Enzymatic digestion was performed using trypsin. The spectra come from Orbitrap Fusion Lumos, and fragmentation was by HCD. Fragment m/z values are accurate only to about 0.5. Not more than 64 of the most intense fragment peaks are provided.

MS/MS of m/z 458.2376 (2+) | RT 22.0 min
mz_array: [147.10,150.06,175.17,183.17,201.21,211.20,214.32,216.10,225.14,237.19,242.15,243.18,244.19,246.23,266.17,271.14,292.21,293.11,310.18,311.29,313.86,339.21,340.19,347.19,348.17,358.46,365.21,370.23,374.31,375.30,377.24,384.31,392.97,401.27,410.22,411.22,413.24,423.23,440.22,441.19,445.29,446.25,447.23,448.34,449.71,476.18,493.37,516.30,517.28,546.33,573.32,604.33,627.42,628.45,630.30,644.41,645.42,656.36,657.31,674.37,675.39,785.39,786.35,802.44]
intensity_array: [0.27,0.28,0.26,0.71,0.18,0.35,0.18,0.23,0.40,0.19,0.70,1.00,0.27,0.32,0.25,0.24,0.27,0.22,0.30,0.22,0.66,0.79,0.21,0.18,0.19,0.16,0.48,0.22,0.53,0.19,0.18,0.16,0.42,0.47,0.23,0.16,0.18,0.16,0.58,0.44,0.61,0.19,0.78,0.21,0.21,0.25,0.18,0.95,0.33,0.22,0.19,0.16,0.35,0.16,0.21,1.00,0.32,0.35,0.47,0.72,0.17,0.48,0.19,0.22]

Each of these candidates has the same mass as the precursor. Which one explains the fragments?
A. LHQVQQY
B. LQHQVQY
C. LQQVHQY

LQQVHQY, labeled C.

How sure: 0.99
Assignments:
| m/z | ion |
|---|---|
| 310.18 | y(2) |
| 447.23 | y(3) |
| 546.33 | y(4) |
| 674.37 | y(5) |
| 802.44 | y(6) |
| 242.15 | b(2) |
| 370.23 | b(3) |
| 292.21 | y(2)-H2O |
| 225.14 | b(2)-NH3 |
| 214.32 | a(2) |
| 448.34 | y(3) 13C |
| 675.39 | y(5) 13C |